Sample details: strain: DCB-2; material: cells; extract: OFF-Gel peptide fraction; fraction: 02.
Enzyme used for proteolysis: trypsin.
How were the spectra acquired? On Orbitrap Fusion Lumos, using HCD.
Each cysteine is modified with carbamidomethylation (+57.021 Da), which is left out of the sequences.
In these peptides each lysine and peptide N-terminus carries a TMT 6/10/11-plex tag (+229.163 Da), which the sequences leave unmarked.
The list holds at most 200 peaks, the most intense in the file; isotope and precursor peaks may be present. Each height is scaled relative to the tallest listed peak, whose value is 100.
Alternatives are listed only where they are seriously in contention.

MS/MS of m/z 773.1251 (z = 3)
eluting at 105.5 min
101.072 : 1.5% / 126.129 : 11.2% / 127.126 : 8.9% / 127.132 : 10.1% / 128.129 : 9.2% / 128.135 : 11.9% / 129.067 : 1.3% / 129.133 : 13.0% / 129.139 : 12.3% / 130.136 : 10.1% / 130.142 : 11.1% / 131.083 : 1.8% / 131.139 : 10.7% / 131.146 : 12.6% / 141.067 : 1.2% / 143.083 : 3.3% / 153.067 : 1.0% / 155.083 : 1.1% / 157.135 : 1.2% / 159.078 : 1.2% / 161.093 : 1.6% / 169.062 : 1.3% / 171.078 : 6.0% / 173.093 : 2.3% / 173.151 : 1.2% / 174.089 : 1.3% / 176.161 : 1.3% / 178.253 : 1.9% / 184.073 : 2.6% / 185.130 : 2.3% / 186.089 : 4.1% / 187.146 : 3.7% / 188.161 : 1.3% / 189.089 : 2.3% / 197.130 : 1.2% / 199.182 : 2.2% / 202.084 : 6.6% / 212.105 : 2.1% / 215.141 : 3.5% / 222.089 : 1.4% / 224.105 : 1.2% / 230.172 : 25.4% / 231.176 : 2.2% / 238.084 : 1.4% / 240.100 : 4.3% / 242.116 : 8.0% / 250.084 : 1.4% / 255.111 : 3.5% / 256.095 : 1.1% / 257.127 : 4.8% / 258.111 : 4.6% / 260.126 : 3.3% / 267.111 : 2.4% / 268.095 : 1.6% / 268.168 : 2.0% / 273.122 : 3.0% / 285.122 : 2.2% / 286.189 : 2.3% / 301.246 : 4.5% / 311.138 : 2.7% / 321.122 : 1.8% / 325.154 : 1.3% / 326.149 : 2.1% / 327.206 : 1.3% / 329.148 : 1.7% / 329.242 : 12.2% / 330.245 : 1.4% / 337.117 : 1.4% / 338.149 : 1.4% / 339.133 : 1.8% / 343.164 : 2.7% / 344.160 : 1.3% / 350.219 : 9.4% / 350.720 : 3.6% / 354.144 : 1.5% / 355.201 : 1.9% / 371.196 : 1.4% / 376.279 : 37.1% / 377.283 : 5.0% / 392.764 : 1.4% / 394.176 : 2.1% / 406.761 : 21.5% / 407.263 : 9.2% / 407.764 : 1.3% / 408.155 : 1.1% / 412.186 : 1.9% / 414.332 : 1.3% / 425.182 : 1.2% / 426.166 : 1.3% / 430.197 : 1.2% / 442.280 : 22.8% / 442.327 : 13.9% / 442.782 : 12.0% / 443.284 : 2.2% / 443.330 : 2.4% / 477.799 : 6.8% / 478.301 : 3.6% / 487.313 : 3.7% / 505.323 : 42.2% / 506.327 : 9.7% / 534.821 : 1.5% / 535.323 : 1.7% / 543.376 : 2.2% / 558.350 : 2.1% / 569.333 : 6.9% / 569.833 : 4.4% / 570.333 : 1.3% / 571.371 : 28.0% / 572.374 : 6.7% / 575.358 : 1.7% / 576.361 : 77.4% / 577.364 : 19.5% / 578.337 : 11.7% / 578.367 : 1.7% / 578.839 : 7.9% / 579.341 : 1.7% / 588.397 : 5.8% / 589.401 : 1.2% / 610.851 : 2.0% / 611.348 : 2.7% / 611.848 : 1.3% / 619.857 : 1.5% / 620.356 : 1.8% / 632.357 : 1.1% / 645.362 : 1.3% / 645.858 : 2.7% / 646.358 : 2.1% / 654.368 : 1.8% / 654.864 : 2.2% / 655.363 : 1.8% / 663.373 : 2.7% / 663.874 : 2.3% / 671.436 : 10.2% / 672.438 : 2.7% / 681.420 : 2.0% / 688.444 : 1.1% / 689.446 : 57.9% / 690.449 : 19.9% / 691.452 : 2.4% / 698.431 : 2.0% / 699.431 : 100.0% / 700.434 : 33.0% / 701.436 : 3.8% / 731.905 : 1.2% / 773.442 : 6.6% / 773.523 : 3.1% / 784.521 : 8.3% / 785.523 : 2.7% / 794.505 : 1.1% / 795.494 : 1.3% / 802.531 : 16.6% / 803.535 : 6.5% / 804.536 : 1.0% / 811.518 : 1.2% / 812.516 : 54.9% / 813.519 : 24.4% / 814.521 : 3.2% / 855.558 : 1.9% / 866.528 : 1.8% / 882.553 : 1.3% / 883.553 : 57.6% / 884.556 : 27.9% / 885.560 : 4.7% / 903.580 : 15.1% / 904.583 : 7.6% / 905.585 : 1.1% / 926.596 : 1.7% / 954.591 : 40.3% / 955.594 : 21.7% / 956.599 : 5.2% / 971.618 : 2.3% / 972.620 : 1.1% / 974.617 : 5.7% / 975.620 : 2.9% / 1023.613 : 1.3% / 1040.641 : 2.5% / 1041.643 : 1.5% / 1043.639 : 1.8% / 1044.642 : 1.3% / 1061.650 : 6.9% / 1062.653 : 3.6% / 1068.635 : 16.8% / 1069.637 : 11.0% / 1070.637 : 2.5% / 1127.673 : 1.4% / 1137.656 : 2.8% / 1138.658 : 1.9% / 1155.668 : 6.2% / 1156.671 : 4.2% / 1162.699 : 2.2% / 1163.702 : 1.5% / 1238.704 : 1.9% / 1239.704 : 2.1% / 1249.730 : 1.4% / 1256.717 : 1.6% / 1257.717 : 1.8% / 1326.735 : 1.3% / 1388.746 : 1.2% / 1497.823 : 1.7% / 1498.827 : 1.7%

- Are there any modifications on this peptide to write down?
  The answer is no.

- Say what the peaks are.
  - 101.072: Q immonium
- 126.129: reporter
- 127.126: reporter
- 127.132: reporter
- 128.129: reporter
- 128.135: reporter
- 129.133: reporter
- 129.139: reporter
- 130.136: reporter
- 130.142: reporter
- 131.083: internal SA-CO
- 131.139: reporter
- 131.146: reporter
- 141.067: internal SA-H2O
- 143.083: internal AA
- 155.083: internal AT-H2O
- 157.135: internal IA-CO
- 159.078: internal SA
- 161.093: internal ST-CO
- 171.078: internal ST-H2O
- 173.093: internal AT
- 174.089: internal NS-CO
- 184.073: internal NS-H2O
- 185.130: internal IA
- 186.089: internal AN
- 187.146: internal TL-CO
- 189.089: internal ST
- 197.130: internal TL-H2O
- 202.084: internal NS
- 215.141: internal TL
- 230.172: intact tag
- 231.176: intact tag M+1
- 240.100: internal EQ-H2O
- 242.116: internal TSA-H2O
- 255.111: internal ANS-H2O
- 257.127: internal AAN
- 258.111: internal EQ
- 260.126: internal TSA
- 273.122: internal ANS
- 301.246: a1
- 329.242: b1
- 330.245: b1 M+1
- 344.160: internal AANS
- 371.196: internal IEQ
- 376.279: y1
- 377.283: y1 M+1
- 392.764: y5-H2O++
- 414.332: a2
- 442.327: b2
- 443.330: b2 M+1
- 487.313: y2-H2O
- 505.323: y2
- 506.327: y2 M+1
- 543.376: a3
- 558.350: y3-H2O
- 571.371: b3
- 572.374: b3 M+1
- 576.361: y3
- 577.364: y3 M+1
- 578.367: y3 M+2
- 671.436: y4-H2O
- 672.438: y4-H2O M+1
- 681.420: b4-H2O
- 689.446: y4
- 690.449: y4 M+1
- 691.452: y4 M+2
- 699.431: b4
- 700.434: b4 M+1
- 701.436: b4 M+2
- 784.521: y5-H2O
- 785.523: y5-H2O M+1
- 794.505: b5-H2O
- 795.494: b5-NH3
- 802.531: y5
- 803.535: y5 M+1
- 804.536: y5 M+2
- 812.516: b5
- 813.519: b5 M+1
- 814.521: b5 M+2
- 855.558: a6
- 866.528: b6-NH3
- 883.553: b6
- 884.556: b6 M+1
- 885.560: b6 M+2
- 903.580: y6
- 904.583: y6 M+1
- 905.585: y6 M+2
- 926.596: a7
- 954.591: b7
- 955.594: b7 M+1
- 956.599: b7 M+2
- 974.617: y7
- 975.620: y7 M+1
- 1040.641: a8
- 1041.643: a8 M+1
- 1043.639: y8-H2O
- 1044.642: y8-H2O M+1
- 1061.650: y8
- 1062.653: y8 M+1
- 1068.635: b8
- 1069.637: b8 M+1
- 1070.637: b8 M+2
- 1127.673: a9
- 1137.656: b9-H2O
- 1138.658: b9-H2O M+1
- 1155.668: b9
- 1156.671: b9 M+1
- 1162.699: y9
- 1163.702: y9 M+1
- 1238.704: b10-H2O
- 1239.704: b10-H2O M+1
- 1249.730: y10
- 1256.717: b10
- 1257.717: b10 M+1
- 1497.823: b13-H2O
- 1498.827: b13-H2O M+1

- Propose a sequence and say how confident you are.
  VIEQIAANSTSATLIAEK
Probability correct: 99%

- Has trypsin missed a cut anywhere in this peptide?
  No site was missed.

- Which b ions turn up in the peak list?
  b1, b2, b3, b4, b5, b6, b7, b8, b9 and b10.

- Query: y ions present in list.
  y1, y2, y3, y4, y5, y6, y7, y8, y9 and y10.